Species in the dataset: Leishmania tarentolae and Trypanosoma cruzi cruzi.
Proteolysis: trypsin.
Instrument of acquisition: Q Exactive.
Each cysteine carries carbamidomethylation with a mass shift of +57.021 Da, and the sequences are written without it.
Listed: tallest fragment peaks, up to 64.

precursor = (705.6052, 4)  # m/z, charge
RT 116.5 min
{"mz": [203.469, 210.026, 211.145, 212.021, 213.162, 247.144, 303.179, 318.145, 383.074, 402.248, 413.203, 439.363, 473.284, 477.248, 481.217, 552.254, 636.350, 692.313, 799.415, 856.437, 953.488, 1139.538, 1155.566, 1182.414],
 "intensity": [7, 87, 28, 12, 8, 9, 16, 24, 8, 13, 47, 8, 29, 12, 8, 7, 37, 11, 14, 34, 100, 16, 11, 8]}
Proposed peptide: LPPGVYHASSSLSSPSLDAPGYYAVAGR (fairly confident)
Modifications: none | Elemental formula: C127H191N33O40 | Precursor error: -0.3 ppm | Share of listed intensity explained: 64% | Bonds covered: 8 of 27 | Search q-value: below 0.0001
What each peak is:
* 953.488 = y9+
* 413.203 = int. PSLD
* 636.350 = y6+
* 856.437 = y8+
* 473.284 = y5+
* 211.145 = b2+
* 318.145 = int. PGY
* 303.179 = y3+
* 799.415 = y7+
* 402.248 = y4+
* 477.248 = y9++